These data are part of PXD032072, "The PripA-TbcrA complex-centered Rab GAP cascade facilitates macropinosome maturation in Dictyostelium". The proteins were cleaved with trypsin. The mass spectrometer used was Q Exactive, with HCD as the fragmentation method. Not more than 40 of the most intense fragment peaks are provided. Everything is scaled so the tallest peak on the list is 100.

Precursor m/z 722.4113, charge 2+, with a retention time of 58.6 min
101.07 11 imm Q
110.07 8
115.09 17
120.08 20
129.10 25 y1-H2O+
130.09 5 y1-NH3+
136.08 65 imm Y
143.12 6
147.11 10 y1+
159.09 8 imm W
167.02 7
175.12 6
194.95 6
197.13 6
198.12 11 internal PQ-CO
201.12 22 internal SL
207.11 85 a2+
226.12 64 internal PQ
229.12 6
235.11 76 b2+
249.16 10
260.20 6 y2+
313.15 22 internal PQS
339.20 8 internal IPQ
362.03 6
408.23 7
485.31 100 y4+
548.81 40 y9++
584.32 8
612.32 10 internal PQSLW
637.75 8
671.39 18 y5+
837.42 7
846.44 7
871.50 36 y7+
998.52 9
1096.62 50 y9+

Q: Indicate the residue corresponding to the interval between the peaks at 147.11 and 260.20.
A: Subtraction gives 113.09, which matches the residue mass of leucine or isoleucine (L/I) (113.08).

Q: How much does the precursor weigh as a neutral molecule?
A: Multiplying (m/z − 1.00728) by 2 gives a neutral mass of 1442.808 Da.

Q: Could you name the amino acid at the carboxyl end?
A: K = lysine.

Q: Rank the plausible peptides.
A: AYIPQSLWPQIK (99%)

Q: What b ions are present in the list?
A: b2.

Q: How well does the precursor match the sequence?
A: The calculated value is m/z 722.4034, and the resulting error is +11.0 ppm.

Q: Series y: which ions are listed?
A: y1, y2, y4, y5, y7 and y9.

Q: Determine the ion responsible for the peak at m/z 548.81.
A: Peak at m/z 548.81, assigned y9++: the last 9 residues (PQSLWPQIK), charge 2+.